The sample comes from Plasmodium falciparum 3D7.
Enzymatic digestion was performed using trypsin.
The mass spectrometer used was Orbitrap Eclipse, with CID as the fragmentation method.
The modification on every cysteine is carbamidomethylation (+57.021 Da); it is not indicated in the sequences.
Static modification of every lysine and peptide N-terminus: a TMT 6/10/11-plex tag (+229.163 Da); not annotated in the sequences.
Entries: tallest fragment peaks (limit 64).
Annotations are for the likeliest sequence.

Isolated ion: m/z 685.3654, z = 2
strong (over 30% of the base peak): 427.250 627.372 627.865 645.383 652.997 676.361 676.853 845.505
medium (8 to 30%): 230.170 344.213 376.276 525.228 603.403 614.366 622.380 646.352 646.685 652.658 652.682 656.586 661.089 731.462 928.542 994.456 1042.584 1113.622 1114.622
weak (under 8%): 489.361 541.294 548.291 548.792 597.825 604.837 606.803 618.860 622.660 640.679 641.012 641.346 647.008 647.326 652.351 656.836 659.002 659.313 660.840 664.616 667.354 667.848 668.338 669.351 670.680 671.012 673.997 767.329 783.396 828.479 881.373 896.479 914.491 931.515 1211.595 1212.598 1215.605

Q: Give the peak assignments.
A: 376.276 y1, 489.361 y2, 603.403 y3, 731.462 y4, 845.505 y5, 344.213 b1, 525.228 b2, 767.329 b4, 881.373 b5, 994.456 b6, 828.479 y5-NH3, 928.542 y6-H3PO4, 427.250 b2-H3PO4, 541.294 b3-H3PO4, 669.351 b4-H3PO4, 783.396 b5-H3PO4, 896.479 b6-H3PO4, 676.361 prec-H2O^2, 676.853 prec-NH3^2, 230.170 intact tag

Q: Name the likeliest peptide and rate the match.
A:
  NT[Phospho]NQNLK, high, 99%

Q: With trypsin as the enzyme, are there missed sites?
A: Missed cleavages: none.

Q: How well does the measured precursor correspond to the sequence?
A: Using the theoretical m/z of 685.3657, one obtains an error of -0.4 ppm.

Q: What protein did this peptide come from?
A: CSC1-like protein, putative (PF3D7_1250200, Q8I4T2), residues 292 to 298.

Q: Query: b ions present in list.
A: b1, b2, b4, b5 and b6.